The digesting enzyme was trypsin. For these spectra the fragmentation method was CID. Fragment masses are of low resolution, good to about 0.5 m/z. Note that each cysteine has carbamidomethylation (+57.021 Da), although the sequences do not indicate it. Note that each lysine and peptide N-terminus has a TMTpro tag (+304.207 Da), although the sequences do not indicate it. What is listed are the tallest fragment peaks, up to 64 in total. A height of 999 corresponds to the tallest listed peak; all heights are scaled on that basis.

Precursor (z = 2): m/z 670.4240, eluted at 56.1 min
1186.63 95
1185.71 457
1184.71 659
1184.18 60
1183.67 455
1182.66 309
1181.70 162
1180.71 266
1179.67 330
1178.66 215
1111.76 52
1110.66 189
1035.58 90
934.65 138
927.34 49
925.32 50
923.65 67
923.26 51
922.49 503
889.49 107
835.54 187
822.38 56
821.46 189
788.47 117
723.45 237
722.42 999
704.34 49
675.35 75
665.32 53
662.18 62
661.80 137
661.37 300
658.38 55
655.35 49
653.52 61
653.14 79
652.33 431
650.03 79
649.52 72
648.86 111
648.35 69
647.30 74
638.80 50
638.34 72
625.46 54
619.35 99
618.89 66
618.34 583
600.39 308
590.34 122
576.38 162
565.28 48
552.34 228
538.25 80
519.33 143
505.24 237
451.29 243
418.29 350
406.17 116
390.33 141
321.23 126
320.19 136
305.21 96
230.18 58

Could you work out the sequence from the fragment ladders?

The neutral mass of the precursor (m/z 670.4240, 2+) is 1338.833 Da.

y series from the C-terminal end, starting value H2O + H+ (19.018):
y1 451.29: +432.27 = K(+304.21)
y2 538.25: +86.96 = S
y3 625.46: +87.21 = S
y4 722.42: +96.96 = P
y5 835.54: +113.12 = L/I
y6 922.49: +86.95 = S
Step from the final y ion to the whole peptide (MH+): 417.35 = L/I with the terminal +304.21

b ladder, read from the N-terminal end, beginning with a proton (1.007):
b1 418.29: +417.28 = L/I with the terminal +304.21
b2 505.24: +86.95 = S
b3 618.34: +113.10 = L/I
b ion 889.49: +271.15 = a mass that would fit D + R
How far from the last b ion to MH+ minus water? 432.34 = K(+304.21)

LSLPSSK matches; calculated mass 1338.837 Da. Note that the steps do not separate L from I.

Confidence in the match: almost certain, 99%
Fragment annotation: a1 at 390.33, b1 at 418.29, y1 at 451.29, b2 at 505.24, y2 at 538.25, a3 at 590.34, b3-H2O at 600.39, b3 at 618.34, y3 at 625.46, parent-H2O 2+ at 661.37, y4-H2O at 704.34, y4 at 722.42, y4 M+1 at 723.45, y5 at 835.54, b6 at 889.49, y6 at 922.49